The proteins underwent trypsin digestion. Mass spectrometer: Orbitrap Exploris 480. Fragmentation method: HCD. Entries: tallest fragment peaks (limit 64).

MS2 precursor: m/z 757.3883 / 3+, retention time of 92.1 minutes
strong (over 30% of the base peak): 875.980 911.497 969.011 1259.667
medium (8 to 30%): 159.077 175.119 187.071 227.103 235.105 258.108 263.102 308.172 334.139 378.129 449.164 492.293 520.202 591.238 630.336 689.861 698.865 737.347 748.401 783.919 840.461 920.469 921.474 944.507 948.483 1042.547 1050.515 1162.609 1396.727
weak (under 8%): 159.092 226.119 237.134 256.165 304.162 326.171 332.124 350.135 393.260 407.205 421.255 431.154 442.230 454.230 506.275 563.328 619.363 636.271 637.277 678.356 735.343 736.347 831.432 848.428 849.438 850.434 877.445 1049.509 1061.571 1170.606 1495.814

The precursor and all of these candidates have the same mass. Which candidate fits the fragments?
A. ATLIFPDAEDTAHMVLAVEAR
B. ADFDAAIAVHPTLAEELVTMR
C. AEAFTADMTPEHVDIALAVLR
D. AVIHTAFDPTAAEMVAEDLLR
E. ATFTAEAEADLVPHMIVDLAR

Final answer: B, ADFDAAIAVHPTLAEELVTMR. Totals of matched b and y ions: 2 for A, 24 for B, 1 for C, 3 for D and 1 for E.

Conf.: 0.99
Fragment ions:
- 159.077: a2
- 175.119: y1
- 187.071: b2
- 237.134: int(VH)
- 256.165: int(AAI)
- 258.108: int(DAA)
- 263.102: int(DF)
- 308.172: int(AVH)
- 334.139: b3
- 378.129: int(DFD)
- 407.205: y3
- 421.255: int(IAVH)
- 431.154: b4-18
- 449.164: b4
- 506.275: y4
- 520.202: b5
- 591.238: b6
- 619.363: y5
- 630.336: y11^2+
- 689.861: y12-18^2+
- 698.865: y12^2+
- 748.401: y6
- 783.919: y14^2+
- 840.461: y15^2+
- 875.980: y16^2+
- 877.445: y7
- 911.497: y17^2+
- 948.483: y8
- 969.011: y18^2+
- 1042.547: y19^2+
- 1061.571: y9
- 1162.609: y10
- 1259.667: y11
- 1396.727: y12